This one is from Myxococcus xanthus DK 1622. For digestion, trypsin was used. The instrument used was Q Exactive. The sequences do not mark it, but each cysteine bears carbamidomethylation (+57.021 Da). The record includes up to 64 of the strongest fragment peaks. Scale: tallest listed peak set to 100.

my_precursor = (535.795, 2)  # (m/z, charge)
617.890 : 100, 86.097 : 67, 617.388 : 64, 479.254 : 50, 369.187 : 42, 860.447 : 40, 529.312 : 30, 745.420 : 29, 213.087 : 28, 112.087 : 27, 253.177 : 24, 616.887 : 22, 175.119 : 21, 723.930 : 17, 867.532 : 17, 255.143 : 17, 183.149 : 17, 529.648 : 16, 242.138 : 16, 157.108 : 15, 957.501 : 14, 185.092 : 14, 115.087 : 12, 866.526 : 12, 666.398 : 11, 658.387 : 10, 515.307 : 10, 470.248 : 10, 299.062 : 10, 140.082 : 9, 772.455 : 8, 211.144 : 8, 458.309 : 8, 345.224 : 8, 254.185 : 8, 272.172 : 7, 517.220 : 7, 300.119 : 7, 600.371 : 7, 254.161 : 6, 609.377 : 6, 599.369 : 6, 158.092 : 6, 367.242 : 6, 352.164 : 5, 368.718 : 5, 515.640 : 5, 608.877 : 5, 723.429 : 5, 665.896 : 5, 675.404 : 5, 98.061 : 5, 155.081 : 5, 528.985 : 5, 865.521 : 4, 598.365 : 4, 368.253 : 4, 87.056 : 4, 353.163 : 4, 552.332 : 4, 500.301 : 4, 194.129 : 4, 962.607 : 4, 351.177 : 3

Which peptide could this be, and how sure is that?
LPDSEALAVR
Posterior probability: 99%
Runners-up: none close

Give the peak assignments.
{"imm(L/I)": 86.097, "imm(R-NH3)": 112.087, "y1-H2O+": 157.108, "y1-NH3+": 158.092, "y1+": 175.119, "a2+": 183.149, "b2+": 211.144, "int(PDS)": 300.119, "y3+": 345.224, "y4+": 458.309, "y9-H2O++": 470.248, "y9++": 479.254, "y6+": 658.387, "y7+": 745.420, "y8+": 860.447, "y9+": 957.501}

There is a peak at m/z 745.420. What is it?
The peak at m/z 745.420 is y7+: the last 7 residues (SEALAVR), charge 1+.

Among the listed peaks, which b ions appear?
b2.

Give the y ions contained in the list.
y1, y3, y4, y6, y7, y8 and y9.